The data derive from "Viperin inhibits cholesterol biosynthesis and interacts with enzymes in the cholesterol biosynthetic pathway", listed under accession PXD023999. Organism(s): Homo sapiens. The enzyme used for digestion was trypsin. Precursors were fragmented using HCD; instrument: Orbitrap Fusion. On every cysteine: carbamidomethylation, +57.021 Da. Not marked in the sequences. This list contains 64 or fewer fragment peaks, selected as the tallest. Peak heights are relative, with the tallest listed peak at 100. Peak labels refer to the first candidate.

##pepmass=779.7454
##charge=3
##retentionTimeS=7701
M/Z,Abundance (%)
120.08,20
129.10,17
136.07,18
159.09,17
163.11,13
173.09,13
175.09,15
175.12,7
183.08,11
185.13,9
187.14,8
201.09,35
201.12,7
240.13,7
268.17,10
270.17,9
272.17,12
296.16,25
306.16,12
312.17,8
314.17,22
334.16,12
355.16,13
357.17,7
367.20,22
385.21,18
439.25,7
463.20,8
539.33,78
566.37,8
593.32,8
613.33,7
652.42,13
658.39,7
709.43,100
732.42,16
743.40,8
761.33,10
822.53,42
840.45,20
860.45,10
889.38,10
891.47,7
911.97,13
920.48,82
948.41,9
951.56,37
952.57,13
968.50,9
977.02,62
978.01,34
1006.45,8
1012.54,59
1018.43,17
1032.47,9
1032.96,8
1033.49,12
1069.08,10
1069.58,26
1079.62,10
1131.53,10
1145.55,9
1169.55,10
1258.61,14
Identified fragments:
175.12,y1 +R
272.17,y2 +P
539.33,y5 +PLG
270.17,y5^2+
652.42,y6 +I
709.43,y7 +G
822.53,y8 +I
951.56,y9 +E
1079.62,y10 +Q
732.42,y13^2+ +RDL
840.45,y15^2+ +TD
920.48,y16^2+ +C
977.02,y17^2+ +L
1012.54,y18^2+ +A
1069.08,y19^2+ +L
201.09,b2 +EA
314.17,b3 +L
385.21,b4 +A
1145.55,b10
1258.61,b11 +L
312.17,y3-NH3
911.97,y16-NH3^2+
968.50,y17-NH3^2+
183.08,b2-H2O
296.16,b3-H2O
367.20,b4-H2O
173.09,a2
185.13,internal AL
268.17,internal GIP
1069.58,y19^2+ isotope
Match: EALALCTDRDLQEIGIPLGPR [very strong, 99%]
PTMs: only the fixed ones
Calculated monoisotopic mass: 2336.2158 Da
Error: -0.6 ppm
Matched intensity: 68%
Bonds covered: 15 of 20
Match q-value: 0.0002
Taxon: Homo sapiens
Residues whose order the peaks leave open: E1-A2, T7-D8, R9-D10, P17-G19